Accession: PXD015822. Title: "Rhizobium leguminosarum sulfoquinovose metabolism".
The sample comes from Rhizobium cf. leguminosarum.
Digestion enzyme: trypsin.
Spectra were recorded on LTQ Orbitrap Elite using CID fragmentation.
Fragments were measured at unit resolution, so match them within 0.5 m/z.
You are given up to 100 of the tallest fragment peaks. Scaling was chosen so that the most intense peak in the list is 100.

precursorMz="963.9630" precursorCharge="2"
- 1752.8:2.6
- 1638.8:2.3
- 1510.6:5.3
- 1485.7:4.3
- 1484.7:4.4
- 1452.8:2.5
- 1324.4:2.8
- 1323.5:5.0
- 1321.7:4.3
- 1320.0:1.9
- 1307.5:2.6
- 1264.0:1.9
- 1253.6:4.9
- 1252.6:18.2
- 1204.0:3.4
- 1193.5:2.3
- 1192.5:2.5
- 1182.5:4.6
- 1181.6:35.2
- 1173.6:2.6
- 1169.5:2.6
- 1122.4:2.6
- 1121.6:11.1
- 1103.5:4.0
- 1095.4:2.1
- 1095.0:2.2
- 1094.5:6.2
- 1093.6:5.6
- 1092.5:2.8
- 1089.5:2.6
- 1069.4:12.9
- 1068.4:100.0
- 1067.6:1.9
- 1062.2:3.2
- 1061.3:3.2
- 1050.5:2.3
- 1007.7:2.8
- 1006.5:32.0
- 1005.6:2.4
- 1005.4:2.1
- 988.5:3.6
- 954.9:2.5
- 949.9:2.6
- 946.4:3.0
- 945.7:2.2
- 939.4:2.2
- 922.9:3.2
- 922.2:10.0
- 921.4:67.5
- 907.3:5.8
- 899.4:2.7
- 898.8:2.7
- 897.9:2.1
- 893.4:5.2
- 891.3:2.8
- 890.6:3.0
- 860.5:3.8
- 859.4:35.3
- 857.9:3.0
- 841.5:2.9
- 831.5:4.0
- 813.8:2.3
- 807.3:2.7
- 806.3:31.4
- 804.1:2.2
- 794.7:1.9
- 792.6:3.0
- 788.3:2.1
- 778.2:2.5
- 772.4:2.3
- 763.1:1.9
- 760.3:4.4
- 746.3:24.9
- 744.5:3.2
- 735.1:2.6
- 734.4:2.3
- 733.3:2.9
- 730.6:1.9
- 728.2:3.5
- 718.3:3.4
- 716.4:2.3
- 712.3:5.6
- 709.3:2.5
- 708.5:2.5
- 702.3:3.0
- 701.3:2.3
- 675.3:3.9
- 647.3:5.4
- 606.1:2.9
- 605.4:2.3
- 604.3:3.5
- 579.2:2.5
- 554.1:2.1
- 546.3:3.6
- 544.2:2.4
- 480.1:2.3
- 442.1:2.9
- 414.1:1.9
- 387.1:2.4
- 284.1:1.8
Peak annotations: y4 (546.3) | y5 (709.3) | y6 (806.3) | y7 (921.4) | y8 (1068.4) | y9 (1181.6) | y10 (1252.6) | b5 (604.3) | b6 (675.3) | b7 (746.3) | b8 (859.4) | b9 (1006.5) | b10 (1121.6) | b14 (1638.8) | b15 (1752.8) | y6-H2O (788.3) | y8-H2O (1050.5) | b9-H2O (988.5) | b10-H2O (1103.5) | a6 (647.3) | y6 iso1 (807.3) | b8 iso1 (860.5) | y7 iso1 (922.2) | b9 iso1 (1007.7) | y8 iso1 (1069.4) | b10 iso1 (1122.4) | y9 iso1 (1182.5) | y10 iso1 (1253.6)
Possible identities:
1. LVFDEAAIFDPYEQNR | 99%
Mods: none; Precursor error: -2.3 ppm; Explained intensity: 67%; Cleavages seen: 10 of 15; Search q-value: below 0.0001; Precursor neutral mass: 1925.911 Da; Order not shown by the fragments: L1-E5, E13-Q14